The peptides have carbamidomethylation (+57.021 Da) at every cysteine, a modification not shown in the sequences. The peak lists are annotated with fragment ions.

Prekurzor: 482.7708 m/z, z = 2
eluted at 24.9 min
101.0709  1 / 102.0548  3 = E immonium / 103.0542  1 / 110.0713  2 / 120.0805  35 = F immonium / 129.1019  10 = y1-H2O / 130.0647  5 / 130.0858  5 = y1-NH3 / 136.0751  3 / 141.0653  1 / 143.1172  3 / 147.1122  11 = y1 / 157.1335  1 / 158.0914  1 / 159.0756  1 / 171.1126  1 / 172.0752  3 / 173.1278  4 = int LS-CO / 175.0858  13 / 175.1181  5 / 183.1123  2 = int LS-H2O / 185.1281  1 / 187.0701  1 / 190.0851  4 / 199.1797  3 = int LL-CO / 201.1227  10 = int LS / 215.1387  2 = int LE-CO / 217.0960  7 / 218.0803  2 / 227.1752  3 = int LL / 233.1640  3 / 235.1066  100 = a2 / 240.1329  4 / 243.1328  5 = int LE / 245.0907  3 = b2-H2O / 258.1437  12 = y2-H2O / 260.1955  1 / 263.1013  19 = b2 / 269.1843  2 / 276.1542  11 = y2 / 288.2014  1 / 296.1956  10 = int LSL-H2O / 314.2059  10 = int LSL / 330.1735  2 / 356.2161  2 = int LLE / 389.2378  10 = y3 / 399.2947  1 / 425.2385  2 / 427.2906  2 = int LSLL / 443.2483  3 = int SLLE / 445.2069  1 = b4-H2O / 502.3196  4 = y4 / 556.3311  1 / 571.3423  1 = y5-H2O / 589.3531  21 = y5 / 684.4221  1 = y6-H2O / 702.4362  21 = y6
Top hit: DFLSLLEK
Certainty: 99%
Modified residues: none | Elemental formula: C45H73N9O14 | Monoisotopic mass: 963.5277 Da | Error: -0.7 ppm | Bond coverage: 6 of 7 | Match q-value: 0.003 | Source protein: Histone acetyltransferase type B catalytic subunit (HAT1, O14929) | Residues the ladder does not order: D1-F2

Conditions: Digest: trypsin. MS instrument: Q Exactive HF | fragmentation: HCD.